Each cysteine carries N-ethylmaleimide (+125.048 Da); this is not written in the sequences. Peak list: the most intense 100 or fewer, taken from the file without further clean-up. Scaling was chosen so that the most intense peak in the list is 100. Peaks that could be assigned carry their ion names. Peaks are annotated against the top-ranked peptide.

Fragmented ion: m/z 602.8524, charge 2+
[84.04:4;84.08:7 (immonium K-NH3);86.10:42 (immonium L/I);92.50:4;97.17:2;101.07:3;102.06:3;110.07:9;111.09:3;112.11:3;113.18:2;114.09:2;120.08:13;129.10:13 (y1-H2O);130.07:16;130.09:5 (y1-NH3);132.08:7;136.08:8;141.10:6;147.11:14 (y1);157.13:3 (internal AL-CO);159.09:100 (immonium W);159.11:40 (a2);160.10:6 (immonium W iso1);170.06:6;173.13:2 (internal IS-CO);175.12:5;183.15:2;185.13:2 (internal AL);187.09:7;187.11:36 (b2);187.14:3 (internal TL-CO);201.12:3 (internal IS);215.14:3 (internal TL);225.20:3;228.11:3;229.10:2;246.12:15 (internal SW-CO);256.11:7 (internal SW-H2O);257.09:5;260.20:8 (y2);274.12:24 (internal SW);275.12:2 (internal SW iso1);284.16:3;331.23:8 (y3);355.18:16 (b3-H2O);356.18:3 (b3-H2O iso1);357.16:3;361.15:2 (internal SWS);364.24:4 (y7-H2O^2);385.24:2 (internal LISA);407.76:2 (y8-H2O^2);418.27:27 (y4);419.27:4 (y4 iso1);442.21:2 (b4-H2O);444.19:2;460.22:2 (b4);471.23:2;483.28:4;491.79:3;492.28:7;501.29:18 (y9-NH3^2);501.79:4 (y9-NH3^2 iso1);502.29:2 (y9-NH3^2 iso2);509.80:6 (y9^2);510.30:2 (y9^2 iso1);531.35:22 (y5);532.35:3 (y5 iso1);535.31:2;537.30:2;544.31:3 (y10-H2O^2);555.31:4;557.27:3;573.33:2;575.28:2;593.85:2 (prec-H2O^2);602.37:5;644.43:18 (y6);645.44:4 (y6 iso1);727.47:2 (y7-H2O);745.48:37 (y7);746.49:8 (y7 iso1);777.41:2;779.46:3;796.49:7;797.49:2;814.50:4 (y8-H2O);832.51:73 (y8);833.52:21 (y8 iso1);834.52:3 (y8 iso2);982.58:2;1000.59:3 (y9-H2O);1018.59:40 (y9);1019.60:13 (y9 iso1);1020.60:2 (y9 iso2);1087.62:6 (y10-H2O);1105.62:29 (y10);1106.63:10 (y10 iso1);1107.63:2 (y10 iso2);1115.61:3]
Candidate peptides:
1) VSWSTLISALK, confident
PTMs: none | Formula: C56H93N13O16 | Calculated mass: 1203.6863 Da | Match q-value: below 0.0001 | Protein: Ubiquitin carboxyl-terminal hydrolase puf (puf, Q9VC56) | Stretches of unproven order: none

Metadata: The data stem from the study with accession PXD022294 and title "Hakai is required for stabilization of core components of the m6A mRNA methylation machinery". The sample under study is from Drosophila melanogaster. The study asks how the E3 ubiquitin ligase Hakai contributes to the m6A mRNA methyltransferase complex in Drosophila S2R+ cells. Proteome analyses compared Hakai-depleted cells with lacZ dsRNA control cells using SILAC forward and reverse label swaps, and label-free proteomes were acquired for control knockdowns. Conditions of this sample: strain: S2R+; material: cells; genotype: control knockdown (lacZ dsRNA). The peptides come from proteins digested with trypsin. Tandem mass spectra were obtained on Q Exactive Plus by means of HCD fragmentation.